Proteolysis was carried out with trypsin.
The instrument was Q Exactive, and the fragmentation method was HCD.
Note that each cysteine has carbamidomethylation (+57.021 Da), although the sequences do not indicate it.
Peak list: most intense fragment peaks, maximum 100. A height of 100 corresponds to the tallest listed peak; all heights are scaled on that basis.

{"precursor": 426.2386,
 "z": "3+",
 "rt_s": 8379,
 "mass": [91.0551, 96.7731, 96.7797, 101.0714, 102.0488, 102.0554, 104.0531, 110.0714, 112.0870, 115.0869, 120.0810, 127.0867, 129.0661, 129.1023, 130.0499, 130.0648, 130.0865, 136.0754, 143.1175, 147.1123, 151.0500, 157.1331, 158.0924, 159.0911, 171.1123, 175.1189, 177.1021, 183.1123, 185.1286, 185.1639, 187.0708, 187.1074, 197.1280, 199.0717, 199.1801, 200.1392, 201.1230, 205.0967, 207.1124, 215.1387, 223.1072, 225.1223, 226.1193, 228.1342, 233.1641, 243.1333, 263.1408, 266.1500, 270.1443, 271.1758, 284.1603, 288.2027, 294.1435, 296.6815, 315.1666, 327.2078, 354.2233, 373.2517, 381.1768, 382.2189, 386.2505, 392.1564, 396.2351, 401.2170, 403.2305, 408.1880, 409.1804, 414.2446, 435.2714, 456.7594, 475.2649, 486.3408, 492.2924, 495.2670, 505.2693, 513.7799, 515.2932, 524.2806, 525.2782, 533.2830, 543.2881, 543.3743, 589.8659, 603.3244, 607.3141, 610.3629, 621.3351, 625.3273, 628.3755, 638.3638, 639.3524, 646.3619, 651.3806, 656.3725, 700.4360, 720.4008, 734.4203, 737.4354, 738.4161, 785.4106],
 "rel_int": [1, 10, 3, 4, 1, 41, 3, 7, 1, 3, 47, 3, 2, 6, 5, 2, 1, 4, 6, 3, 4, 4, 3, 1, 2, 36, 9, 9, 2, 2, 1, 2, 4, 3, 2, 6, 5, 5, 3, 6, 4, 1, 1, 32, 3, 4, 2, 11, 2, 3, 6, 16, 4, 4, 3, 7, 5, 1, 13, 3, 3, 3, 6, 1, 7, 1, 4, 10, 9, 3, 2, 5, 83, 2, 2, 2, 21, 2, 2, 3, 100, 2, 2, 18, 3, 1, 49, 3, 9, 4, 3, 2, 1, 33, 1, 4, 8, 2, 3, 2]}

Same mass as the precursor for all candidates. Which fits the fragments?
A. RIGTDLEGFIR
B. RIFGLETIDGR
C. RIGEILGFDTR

The answer is A.

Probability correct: 0.99
Matched peaks: {"102.0554": "immonium E", "112.0870": "immonium R-NH3", "120.0810": "immonium F", "127.0867": "b2-NH3^2", "143.1175": "int. IG-CO", "158.0924": "y1-NH3", "171.1123": "int. IG", "175.1189": "y1", "177.1021": "int. GF-CO", "187.0708": "int. EG", "205.0967": "int. GF", "215.1387": "int. LE-CO", "225.1223": "int. LE-H2O", "243.1333": "int. LE", "263.1408": "b5-H2O^2", "271.1758": "y2-NH3", "288.2027": "y2", "435.2714": "y3", "475.2649": "y4-NH3", "492.2924": "y4", "515.2932": "a5", "525.2782": "b5-H2O", "543.2881": "b5", "603.3244": "y5-H2O", "621.3351": "y5", "628.3755": "a6", "638.3638": "b6-H2O", "656.3725": "b6", "734.4203": "y6", "785.4106": "b7"}